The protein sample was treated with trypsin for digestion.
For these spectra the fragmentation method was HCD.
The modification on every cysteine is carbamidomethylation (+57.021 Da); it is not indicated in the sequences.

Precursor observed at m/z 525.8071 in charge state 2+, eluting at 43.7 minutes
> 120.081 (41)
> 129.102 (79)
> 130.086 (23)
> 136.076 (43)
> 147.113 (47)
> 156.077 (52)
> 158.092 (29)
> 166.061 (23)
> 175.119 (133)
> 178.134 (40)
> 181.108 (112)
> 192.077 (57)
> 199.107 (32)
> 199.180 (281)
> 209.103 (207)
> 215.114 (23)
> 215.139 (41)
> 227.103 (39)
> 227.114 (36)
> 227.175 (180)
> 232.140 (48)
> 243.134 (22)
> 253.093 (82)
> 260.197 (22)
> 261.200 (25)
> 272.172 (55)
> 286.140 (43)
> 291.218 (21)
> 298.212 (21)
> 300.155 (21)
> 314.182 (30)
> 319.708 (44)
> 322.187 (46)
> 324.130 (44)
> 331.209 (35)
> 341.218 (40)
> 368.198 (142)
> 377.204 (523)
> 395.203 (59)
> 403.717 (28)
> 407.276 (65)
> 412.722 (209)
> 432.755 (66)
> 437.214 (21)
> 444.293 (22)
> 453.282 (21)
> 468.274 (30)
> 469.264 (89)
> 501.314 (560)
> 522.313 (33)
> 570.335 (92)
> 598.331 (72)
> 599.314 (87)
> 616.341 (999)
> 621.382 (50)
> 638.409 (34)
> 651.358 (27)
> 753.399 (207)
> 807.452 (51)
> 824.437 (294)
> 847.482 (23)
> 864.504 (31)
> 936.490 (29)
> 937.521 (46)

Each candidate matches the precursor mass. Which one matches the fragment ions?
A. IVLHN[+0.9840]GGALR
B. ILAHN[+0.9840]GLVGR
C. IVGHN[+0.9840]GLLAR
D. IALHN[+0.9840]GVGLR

Best fit: B
Per candidate, the matched b and y ions number 3 for A, 14 for B, 3 for C and 9 for D.

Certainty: confident, 99%
Labelled peaks: 158.09 y1-NH3, 175.12 y1, 181.11 int(AH-CO), 199.18 a2, 209.10 int(AH), 215.11 y2-NH3, 227.18 b2, 232.14 y2, 253.09 int(HN[+0.9840]), 286.14 int(N[+0.9840]GL), 298.21 b3, 314.18 y3-NH3, 322.19 int(LAH), 324.13 int(AHN[+0.9840]), 331.21 y3, 377.20 y7++, 412.72 y8++, 437.21 int(LAHN[+0.9840]), 444.29 y4, 469.26 y9++, 501.31 y5, 599.31 y6-NH3, 616.34 y6, 753.40 y7, 824.44 y8, 937.52 y9